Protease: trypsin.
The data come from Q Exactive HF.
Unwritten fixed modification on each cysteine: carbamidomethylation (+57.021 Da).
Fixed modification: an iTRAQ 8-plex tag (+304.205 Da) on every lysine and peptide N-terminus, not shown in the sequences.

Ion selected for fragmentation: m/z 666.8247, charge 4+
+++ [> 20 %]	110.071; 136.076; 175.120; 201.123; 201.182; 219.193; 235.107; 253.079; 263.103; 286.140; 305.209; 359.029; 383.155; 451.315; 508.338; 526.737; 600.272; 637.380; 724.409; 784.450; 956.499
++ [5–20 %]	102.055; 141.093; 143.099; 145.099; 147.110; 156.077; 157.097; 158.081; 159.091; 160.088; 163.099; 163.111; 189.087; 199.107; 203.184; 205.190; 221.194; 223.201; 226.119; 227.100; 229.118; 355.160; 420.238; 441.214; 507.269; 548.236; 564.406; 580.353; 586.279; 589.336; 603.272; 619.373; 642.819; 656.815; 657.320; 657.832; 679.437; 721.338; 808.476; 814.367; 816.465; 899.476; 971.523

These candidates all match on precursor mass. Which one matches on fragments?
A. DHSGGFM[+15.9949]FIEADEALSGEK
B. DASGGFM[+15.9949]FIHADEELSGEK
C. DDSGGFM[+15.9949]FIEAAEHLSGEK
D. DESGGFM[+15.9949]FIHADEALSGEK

Option A.

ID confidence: probable, 90%
Assigned peaks: 102.055 is Imm-E, 110.071 is Imm-H, 305.209 is tag ion, 420.238 is b1, 451.315 is y1, 526.737 is b7++, 580.353 is y2, 600.272 is b8++, 619.373 is y3-H2O, 637.380 is y3, 656.815 is b9++, 657.320 is b9++ M+1, 721.338 is b10++, 724.409 is y4, 814.367 is b12++